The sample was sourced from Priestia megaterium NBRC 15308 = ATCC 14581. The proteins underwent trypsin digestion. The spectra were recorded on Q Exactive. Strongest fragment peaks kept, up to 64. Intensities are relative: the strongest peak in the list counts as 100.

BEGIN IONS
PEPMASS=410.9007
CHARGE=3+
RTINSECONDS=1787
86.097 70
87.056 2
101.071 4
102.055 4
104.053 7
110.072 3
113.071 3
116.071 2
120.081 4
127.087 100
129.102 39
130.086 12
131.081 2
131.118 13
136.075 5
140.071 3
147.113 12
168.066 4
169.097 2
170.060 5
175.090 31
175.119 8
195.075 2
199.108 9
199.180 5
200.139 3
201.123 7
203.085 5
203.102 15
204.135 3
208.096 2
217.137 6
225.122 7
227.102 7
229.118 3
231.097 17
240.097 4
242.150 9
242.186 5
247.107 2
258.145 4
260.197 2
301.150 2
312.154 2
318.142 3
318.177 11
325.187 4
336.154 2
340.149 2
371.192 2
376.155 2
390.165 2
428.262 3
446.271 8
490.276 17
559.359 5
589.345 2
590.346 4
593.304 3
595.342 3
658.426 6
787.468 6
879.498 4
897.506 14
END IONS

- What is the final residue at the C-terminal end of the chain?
  It is lysine (K).

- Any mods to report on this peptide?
  Nope.

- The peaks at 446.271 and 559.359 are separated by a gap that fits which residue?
  Measured gap 113.088 versus residue mass 113.084: a match to leucine or isoleucine (L/I).

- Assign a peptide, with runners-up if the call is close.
  AMLQEVIKNGK [0.99]

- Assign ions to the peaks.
    86.097 immonium L/I
  87.056 immonium N
  101.071 immonium Q
  102.055 immonium E
  104.053 immonium M
  129.102 y1-H2O
  130.086 y1-NH3
  147.113 y1
  175.090 a2
  203.085 b2
  204.135 y2
  301.150 y3-NH3
  318.177 y3
  371.192 internal LQE
  428.262 y4-H2O
  446.271 y4
  559.359 y5
  658.426 y6
  787.468 y7
  897.506 y8-H2O

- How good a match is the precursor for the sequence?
  The calculated value is m/z 410.9007, and the resulting error is +0.1 ppm.

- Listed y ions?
  y1, y2, y3, y4, y5, y6 and y7.

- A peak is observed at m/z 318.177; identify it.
  m/z 318.177 represents y3, namely the last 3 residues (NGK), charge 1+.